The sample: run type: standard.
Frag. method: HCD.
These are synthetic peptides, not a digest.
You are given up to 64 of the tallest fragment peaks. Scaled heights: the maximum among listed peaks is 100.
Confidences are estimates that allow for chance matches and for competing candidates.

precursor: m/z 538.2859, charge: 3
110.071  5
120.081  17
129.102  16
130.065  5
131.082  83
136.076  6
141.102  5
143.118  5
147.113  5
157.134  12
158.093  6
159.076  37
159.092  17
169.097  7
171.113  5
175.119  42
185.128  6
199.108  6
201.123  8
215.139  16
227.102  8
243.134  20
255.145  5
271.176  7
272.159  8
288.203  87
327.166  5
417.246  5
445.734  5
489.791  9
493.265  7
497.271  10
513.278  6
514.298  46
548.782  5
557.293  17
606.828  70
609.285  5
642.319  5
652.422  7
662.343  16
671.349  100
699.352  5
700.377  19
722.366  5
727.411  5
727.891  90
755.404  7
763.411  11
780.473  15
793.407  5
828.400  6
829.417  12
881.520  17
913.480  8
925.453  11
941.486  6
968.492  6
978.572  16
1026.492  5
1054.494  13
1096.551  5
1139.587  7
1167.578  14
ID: SALEVQREWPEIR
Confidence in the match: almost certain
Elemental formula: C71H113N21O22; Calculated mass: 1611.8369 Da; Mass error: -0.6 ppm; Cleavages seen: 12 of 12; Observed mass: 1611.836 Da; Residues the ladder does not order: none
Fragment annotation:
110.071  5 unknown
120.081  17 unknown
129.102  16 unknown
130.065  5 unknown
131.082  83 a2
136.076  6 unknown
141.102  5 unknown
143.118  5 unknown
147.113  5 unknown
157.134  12 int. AL-28
158.093  6 y1-17
159.076  37 b2
159.092  17 imm. W
169.097  7 unknown
171.113  5 unknown
175.119  42 y1
185.128  6 int. AL
199.108  6 int. PE-28
201.123  8 unknown
215.139  16 int. LE-28
227.102  8 int. PE
243.134  20 int. LE
255.145  5 unknown
271.176  7 y2-17
272.159  8 b3
288.203  87 y2
327.166  5 unknown
417.246  5 y3
445.734  5 unknown
489.791  9 unknown
493.265  7 y7^2
497.271  10 y4-17
513.278  6 int. EVQR
514.298  46 y4
548.782  5 y8-17^2
557.293  17 y8^2
606.828  70 y9^2
609.285  5 unknown
642.319  5 unknown
652.422  7 unknown
662.343  16 y10-18^2
671.349  100 y10^2
699.352  5 unknown
700.377  19 y5
722.366  5 unknown
727.411  5 unknown
727.891  90 y11^2
755.404  7 unknown
763.411  11 y12^2
780.473  15 unknown
793.407  5 unknown
828.400  6 unknown
829.417  12 y6
881.520  17 unknown
913.480  8 b8
925.453  11 unknown
941.486  6 unknown
968.492  6 y7-17
978.572  16 unknown
1026.492  5 unknown
1054.494  13 unknown
1096.551  5 y8-17
1139.587  7 unknown
1167.578  14 unknown